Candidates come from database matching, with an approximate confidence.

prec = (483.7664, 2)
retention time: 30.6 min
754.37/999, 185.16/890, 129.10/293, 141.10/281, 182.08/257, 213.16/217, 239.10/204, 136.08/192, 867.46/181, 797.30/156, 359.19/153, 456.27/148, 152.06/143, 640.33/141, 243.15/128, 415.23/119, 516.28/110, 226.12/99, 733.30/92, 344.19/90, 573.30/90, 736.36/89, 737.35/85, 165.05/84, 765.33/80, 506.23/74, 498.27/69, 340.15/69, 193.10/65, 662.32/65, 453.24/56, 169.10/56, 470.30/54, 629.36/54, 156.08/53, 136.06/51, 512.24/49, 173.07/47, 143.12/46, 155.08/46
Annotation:
y1: 182.08
y2: 239.10
y3: 340.15
y5: 512.24
y6: 640.33
y7: 754.37
y8: 867.46
b2: 213.16
y7-18: 736.36
y7-17: 737.35
a2: 185.16
internal NK: 243.15
internal NKT: 344.19
internal NKTA: 415.23
imm. Y: 136.08
Best candidate: VINKTATGY
How sure: 99%
Chemical formula: C43H71N11O14; Bonds covered: 7 of 8; From protein: Phosphatidylinositol 3-kinase regulatory subunit alpha (PIK3R1, P27986); Neutral mass: 965.518 Da; Order not fixed by the main ion series: T5-A6

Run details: The sample derives from Homo sapiens. Sample details: extract: HLA-I bound peptides (immunoprecipitation). The spectra come from peptides that were not subjected to protease digestion. The spectra come from Orbitrap Fusion Lumos, and fragmentation was by HCD.